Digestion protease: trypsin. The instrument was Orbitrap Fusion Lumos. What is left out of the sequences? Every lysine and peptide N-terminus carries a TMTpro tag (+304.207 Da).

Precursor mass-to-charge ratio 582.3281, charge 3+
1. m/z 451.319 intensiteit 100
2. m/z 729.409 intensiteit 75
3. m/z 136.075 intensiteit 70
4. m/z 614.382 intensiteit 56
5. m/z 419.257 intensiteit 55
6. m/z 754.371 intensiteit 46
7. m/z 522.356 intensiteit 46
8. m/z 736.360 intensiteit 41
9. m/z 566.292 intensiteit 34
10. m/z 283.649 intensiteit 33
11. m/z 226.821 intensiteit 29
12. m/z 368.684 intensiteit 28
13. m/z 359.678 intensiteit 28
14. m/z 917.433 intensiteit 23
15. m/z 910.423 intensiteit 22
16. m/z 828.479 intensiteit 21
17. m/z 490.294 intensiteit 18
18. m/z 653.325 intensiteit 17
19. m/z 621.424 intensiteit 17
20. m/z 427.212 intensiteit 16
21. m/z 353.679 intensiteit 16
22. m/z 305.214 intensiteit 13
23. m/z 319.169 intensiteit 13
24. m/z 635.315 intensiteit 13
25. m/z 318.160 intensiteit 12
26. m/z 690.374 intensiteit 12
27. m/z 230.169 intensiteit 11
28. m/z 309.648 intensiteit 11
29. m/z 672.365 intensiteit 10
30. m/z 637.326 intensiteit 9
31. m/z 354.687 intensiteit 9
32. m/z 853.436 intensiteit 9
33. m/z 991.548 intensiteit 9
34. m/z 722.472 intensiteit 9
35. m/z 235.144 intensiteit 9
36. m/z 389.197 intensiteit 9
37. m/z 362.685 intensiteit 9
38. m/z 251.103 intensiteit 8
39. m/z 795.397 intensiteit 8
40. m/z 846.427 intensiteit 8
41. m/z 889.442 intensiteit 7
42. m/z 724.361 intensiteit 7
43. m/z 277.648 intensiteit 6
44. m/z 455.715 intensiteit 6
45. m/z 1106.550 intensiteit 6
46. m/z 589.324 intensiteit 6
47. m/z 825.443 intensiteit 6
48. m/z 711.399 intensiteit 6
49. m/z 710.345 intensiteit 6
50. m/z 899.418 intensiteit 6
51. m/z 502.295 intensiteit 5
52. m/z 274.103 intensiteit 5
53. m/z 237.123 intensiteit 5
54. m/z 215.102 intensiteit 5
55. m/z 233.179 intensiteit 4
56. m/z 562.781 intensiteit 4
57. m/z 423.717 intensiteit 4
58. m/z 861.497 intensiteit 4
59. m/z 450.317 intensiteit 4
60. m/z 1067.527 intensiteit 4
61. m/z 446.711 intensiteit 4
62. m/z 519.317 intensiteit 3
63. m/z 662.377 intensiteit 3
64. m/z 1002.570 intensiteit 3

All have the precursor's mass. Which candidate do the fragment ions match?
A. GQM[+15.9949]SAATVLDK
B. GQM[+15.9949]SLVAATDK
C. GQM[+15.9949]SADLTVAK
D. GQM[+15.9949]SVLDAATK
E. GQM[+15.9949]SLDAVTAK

Best fit: C

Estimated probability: 99%
What each peak is:
ion	m/z
SAD internal	274.103
whole tag	305.214
y1	451.319
b2	490.294
y2	522.356
y3	621.424
b3	637.326
y4	722.472
b4	724.361
b5	795.397
b6-CH4SO	846.427
b6	910.423
b8-H2O	1106.550
Probable co-eluting peptide: NM[+15.9949]STYVDYK [z=3] - b2 566.292, y2 614.382, b3 653.325, y3 729.409, b4 754.371, y4 828.479, b5 917.433